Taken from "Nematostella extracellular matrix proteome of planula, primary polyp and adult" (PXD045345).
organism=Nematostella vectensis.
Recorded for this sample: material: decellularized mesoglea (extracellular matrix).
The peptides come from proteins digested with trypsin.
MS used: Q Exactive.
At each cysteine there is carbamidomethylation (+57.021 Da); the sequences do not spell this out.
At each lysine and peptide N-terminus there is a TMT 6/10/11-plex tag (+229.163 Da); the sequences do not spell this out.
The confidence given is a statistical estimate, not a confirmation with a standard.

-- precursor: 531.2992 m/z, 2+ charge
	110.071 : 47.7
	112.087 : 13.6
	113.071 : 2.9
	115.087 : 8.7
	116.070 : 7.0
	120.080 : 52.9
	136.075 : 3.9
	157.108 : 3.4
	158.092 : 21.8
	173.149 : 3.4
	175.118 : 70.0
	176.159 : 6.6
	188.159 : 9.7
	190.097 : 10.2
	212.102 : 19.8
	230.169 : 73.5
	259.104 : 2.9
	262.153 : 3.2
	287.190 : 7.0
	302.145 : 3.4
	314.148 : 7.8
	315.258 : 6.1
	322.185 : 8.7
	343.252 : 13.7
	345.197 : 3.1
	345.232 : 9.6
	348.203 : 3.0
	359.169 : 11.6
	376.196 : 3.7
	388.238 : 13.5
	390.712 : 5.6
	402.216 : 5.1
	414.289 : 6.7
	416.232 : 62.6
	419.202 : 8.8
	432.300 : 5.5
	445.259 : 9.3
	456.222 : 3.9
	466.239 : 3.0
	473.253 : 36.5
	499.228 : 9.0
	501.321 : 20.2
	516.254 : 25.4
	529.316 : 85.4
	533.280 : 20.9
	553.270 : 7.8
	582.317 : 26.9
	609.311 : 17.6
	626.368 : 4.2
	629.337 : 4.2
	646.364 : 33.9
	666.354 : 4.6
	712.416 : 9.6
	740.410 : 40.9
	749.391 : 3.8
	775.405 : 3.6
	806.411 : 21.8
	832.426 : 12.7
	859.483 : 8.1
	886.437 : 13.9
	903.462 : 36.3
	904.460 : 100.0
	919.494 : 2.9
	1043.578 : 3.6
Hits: {"GELPNFR": 0.99}
PTMs: only the fixed ones; Molecular formula: C45[13C]4H77N12[15N]O13; Explained intensity: 55%; Backbone bonds with an ion: 6 of 6; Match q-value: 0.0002; Protein: SEC7 domain-containing protein (NEMVEDRAFT_v1g102625, A7S350); Observed mass: 1060.584 Da; Order taken from the database: none
Fragment ions: 112.09 = imm R-NH3, 120.08 = imm F, 157.11 = y1-H2O+, 158.09 = y1-NH3+, 175.12 = y1+, 212.10 = int(PN), 230.17 = whole tag, 287.19 = b1+, 322.19 = y2+, 359.17 = int(PNF), 388.24 = a2+, 416.23 = b2+, 419.20 = y3-NH3+, 501.32 = a3+, 516.25 = y4-NH3+, 529.32 = b3+, 533.28 = y4+, 626.37 = b4+, 629.34 = y5-NH3+, 646.36 = y5+, 712.42 = a5+, 740.41 = b5+, 775.41 = y6+